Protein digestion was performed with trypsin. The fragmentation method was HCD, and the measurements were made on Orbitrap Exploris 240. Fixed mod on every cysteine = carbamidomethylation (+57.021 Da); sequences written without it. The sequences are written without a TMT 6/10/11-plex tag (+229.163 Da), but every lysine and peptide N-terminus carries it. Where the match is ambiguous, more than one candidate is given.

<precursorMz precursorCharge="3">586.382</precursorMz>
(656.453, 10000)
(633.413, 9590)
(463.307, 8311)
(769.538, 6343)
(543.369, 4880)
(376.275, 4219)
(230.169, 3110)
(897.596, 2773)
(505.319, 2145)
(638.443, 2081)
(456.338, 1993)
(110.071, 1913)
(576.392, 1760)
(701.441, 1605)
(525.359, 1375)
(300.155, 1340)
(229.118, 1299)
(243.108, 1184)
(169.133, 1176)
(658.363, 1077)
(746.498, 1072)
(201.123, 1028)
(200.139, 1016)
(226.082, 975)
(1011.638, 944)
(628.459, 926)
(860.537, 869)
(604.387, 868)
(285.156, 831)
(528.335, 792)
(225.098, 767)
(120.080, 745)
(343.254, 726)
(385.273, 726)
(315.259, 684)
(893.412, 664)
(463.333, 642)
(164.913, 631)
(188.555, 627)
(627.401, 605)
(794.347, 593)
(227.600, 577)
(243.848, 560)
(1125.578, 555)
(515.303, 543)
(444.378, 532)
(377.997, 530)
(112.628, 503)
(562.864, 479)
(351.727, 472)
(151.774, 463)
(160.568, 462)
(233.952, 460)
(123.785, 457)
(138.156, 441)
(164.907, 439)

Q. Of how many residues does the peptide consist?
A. Its length is 12 residues.

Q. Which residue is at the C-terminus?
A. Lysine, K.

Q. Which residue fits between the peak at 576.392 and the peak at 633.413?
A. The gap amounts to 57.021; the matching residue is glycine (G) at residue mass 57.021.

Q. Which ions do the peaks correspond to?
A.
y1+: 376.275
y2+: 463.307
y3+: 576.392
y4+: 633.413
y5+: 746.498
y6+: 860.537
b1+: 343.254
b2+: 456.338
b3+: 543.369
b4+: 656.453
b5+: 769.538
b6+: 897.596
b7+: 1011.638
b3-H2O+: 525.359
b4-H2O+: 638.443
a1+: 315.259
a4+: 628.459
int LS: 201.123
int QN: 243.108
int NLG: 285.156
whole tag: 230.169

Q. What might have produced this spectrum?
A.
* ILSLLQNLGISK, 99%

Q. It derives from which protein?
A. N-acetylgalactosamine-6-sulfatase (Galns, Q571E4), residues 266 to 277.

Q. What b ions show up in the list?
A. b1, b2, b3, b4, b5, b6 and b7.